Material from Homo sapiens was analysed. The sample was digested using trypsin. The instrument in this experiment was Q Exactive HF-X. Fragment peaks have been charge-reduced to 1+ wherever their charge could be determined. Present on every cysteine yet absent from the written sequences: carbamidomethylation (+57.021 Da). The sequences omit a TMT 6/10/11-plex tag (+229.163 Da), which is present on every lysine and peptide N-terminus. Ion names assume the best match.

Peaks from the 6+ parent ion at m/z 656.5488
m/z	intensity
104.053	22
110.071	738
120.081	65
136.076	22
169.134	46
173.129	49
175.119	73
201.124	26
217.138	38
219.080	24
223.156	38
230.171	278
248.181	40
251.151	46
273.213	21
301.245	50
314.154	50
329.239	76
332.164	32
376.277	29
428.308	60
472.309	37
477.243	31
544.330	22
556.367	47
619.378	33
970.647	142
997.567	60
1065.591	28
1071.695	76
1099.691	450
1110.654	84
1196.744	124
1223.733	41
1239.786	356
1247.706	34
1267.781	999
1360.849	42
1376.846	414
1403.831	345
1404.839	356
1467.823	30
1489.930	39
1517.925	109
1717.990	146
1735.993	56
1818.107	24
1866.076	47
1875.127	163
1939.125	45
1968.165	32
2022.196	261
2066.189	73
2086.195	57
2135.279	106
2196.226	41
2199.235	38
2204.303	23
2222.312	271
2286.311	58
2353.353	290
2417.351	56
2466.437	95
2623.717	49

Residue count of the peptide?
Length: 28 residues.

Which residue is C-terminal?
That is arginine (R).

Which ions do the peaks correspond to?
175.119 y1; 477.243 y5; 997.567 y7; 1110.654 y8; 1223.733 y9; 1467.823 y11; 1939.125 y14; 2086.195 y15; 2286.311 y17; 2417.351 y18; 329.239 b1; 428.308 b2; 556.367 b3; 970.647 b5; 1099.691 b6; 1196.744 b7; 1267.781 b8; 1404.839 b9; 1517.925 b10; 1735.993 b12; 1403.831 y11-CH4SO; 1818.107 y13-CH4SO; 1875.127 y14-CH4SO; 2022.196 y15-CH4SO; 2135.279 y16-CH4SO; 2222.312 y17-CH4SO; 2353.353 y18-CH4SO; 2466.437 y19-CH4SO; 1717.990 b12-H2O; 301.245 a1; 1071.695 a6; 1239.786 a8; 1376.846 a9; 1489.930 a10; 173.129 internal SL-CO; 201.124 internal SL; 219.080 internal MS; 223.156 internal HL-CO; 251.151 internal HL; 314.154 internal LMS-H2O; 332.164 internal LMS; 472.309 internal GGK; 544.330 internal GKE; 619.378 internal FGGK; 104.053 immonium M; 110.071 immonium H; 120.081 immonium F; 136.076 immonium Y; 230.171 intact tag

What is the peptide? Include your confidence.
VVQGKEPAHLMSLFGGKPM(ox)IIYKGGTSR - 0.99

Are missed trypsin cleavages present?
2 missed: after K5 and K23.

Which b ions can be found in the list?
b1, b2, b3, b5, b6, b7, b8, b9, b10 and b12.